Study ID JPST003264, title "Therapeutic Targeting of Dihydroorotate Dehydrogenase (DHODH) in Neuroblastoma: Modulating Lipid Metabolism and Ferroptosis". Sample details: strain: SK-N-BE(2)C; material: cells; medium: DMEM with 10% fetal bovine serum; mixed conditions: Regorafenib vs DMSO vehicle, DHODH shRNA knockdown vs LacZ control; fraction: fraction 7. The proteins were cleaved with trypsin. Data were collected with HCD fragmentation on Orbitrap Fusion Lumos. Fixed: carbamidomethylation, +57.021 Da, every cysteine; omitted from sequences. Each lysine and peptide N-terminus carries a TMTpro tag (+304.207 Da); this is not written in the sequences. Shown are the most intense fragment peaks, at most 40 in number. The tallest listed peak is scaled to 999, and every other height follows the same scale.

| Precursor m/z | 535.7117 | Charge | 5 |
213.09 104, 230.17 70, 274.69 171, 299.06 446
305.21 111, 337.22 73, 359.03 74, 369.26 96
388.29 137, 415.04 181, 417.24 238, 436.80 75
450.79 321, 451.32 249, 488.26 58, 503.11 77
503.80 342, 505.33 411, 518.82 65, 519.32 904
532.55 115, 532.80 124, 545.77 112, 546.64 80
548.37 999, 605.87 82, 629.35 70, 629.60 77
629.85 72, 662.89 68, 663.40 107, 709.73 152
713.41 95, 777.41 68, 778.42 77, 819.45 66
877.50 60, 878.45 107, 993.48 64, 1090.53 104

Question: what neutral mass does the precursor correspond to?
Subtract 1.00728 from the m/z and multiply the result by 5: 2673.522 Da.

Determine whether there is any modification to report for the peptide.
No, none.

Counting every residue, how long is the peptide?
The peptide has 12 residues.

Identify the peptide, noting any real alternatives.
1. KYHPDTNKDDPK (0.99)

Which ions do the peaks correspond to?
213.09 int. PD, 274.69 y2^2, 305.21 whole tag, 369.26 b1^2, 417.24 b5^3, 450.79 b2^2, 451.32 y1, 519.32 b3^2, 546.64 y9^3, 548.37 y2, 605.87 y5^2, 662.89 y6^2, 663.40 y3, 709.73 b10^3, 713.41 y7^2, 777.41 int. NKDD, 778.42 y4, 819.45 y9^2

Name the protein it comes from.
DnaJ homolog subfamily A member 3, mitochondrial (DNAJA3, Q96EY1), residues 119 to 130.